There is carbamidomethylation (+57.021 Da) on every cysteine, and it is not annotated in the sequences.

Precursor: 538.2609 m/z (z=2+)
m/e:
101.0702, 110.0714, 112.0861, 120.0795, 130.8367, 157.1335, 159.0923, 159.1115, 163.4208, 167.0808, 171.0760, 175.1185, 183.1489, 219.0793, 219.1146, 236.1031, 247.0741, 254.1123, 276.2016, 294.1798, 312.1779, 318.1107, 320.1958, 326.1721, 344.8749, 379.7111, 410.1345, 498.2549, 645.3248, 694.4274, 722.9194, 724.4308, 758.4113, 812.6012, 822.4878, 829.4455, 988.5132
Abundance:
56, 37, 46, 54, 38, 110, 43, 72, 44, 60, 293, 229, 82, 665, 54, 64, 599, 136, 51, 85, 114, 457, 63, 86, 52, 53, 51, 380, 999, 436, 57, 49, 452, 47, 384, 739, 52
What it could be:
  DMAIFWHR - near certain
Mods: none | Calculated monoisotopic mass: 1074.5069 Da | Precursor mass error: +0.3 ppm | Matched intensity: 67% | Cleavages seen: 6 of 7 | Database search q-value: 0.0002 | Measured neutral mass: 1074.507 Da
Identified fragments:
m/z 110.07: H immonium
m/z 112.09: R-NH3 immonium
m/z 120.08: F immonium
m/z 159.09: W immonium
m/z 175.12: y1
m/z 219.08: a2
m/z 247.07: b2
m/z 312.18: y2
m/z 318.11: b3
m/z 379.71: y5^2
m/z 498.25: y3
m/z 645.32: y4
m/z 758.41: y5
m/z 829.45: y6

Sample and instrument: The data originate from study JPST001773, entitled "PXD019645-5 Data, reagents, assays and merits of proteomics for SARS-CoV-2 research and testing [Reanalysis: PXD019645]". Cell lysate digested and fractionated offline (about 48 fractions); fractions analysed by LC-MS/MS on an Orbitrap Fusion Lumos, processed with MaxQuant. Protease used: trypsin. Instrument: Orbitrap Fusion Lumos.